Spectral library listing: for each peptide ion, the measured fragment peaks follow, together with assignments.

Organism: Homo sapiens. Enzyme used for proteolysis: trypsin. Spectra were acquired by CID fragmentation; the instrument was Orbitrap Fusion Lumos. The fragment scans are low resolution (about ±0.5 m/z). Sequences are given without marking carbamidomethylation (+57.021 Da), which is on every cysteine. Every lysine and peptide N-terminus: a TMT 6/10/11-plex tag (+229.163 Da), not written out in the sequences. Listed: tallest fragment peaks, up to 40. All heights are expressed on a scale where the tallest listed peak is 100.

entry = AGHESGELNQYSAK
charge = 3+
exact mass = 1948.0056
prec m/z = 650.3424
peak_mz | RelativeIntensity (%) | ion
358.16 | 9 | b2
376.21 | 19 | y1
447.23 | 20 | y2
449.27 | 20 | b7^2
487.19 | 84 | 
505.72 | 20 | b8^2
534.28 | 58 | y3
535.25 | 9 | y3 isotope
562.79 | 26 | b9^2
571.39 | 14 | 
602.51 | 17 | 
618.30 | 21 | 
622.24 | 50 | 
626.84 | 100 | b10^2
628.37 | 6 | 
629.37 | 6 | 
632.23 | 16 | 
633.16 | 7 | 
634.31 | 25 | 
635.30 | 6 | 
638.26 | 18 | 
639.00 | 24 | 
641.35 | 8 | 
644.25 | 12 | p-H2O^3
685.77 | 8 | 
694.36 | 15 | 
697.28 | 35 | y4
698.22 | 9 | y4 isotope
699.76 | 19 | b11-NH3^2 or b11-H2O^2
708.44 | 59 | b11^2
742.92 | 16 | b12-H2O^2
751.88 | 17 | b12^2
778.16 | 10 | 
778.80 | 8 | 
787.46 | 8 | 
825.29 | 8 | y5 or y13^2
895.88 | 7 | 
897.35 | 11 | b7
939.32 | 9 | y6
1010.36 | 7 | b8
Match probability: 0.99

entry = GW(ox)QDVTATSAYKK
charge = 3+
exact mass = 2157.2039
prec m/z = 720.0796
peak_mz | RelativeIntensity (%) | ion
230.14 | 7 | 
287.07 | 7 | b1
376.18 | 12 | y1
448.79 | 9 | y3^2
484.10 | 6 | y4^2
527.94 | 10 | y5^2
560.17 | 22 | 
561.17 | 11 | 
578.43 | 11 | y6^2
619.02 | 9 | 
643.13 | 11 | 
664.38 | 18 | y8^2
688.35 | 8 | 
698.87 | 14 | 
699.80 | 8 | 
704.46 | 9 | b11-H2O^2
705.44 | 24 | 
714.01 | 64 | 
714.62 | 24 | 
732.21 | 33 | b4
733.24 | 16 | 
771.53 | 10 | y10^2
799.87 | 49 | 
831.23 | 9 | b5
835.52 | 10 | y11^2
891.97 | 21 | b12^2
896.45 | 13 | y3
897.48 | 7 | y3 isotope
900.85 | 11 | 
927.65 | 23 | 
965.12 | 28 | 
965.75 | 9 | 
992.05 | 20 | 
993.09 | 17 | 
994.04 | 11 | 
1000.63 | 84 | 
1001.59 | 100 | 
1002.35 | 57 | 
1003.00 | 59 | 
1054.45 | 6 | y5
Match probability: 0.90